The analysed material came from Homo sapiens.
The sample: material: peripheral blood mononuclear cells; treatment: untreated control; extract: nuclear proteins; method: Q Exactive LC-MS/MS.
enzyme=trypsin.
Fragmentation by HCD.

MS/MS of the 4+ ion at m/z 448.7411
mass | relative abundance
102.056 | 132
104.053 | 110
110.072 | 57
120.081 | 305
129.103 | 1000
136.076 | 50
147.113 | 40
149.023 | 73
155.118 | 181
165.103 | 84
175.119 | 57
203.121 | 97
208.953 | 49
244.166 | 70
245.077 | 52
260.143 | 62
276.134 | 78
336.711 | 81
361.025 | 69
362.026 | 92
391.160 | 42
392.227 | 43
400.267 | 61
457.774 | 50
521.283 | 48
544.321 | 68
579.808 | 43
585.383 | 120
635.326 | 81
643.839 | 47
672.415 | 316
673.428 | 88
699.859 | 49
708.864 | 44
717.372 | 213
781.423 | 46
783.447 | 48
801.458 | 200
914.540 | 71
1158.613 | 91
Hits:
#1 VMKFQDELESGKRPK 99%
Chemical formula: C78H130N22O24S; Monoisotopic mass: 1790.9349 Da; Bond coverage: 11 of 14; Protein: U2 snRNP-associated SURP motif-containing protein (U2SURP, O15042); Protein positions: 851-865; Species: Homo sapiens; Precursor neutral mass: 1790.935 Da; Order not shown by the fragments: V1-M2, D6-E7, G11-K12
Labelled peaks: 102.056 E immonium, 104.053 M immonium, 120.081 F immonium, 129.103 y1-H2O, 147.113 y1, 203.121 a2, 244.166 y2, 245.077 int DE, 260.143 int MK, 276.134 int FQ, 336.711 y6++, 391.160 int FQD, 392.227 y7-H2O++, 400.267 y3, 457.774 y8++, 521.283 y13+++, 579.808 y10++, 585.383 y5, 635.326 y11-NH3++, 643.839 y11++, 672.415 y6, 708.864 y12-NH3++, 717.372 y12++, 781.423 y13++, 783.447 y7-H2O, 801.458 y7, 914.540 y8, 1158.613 y10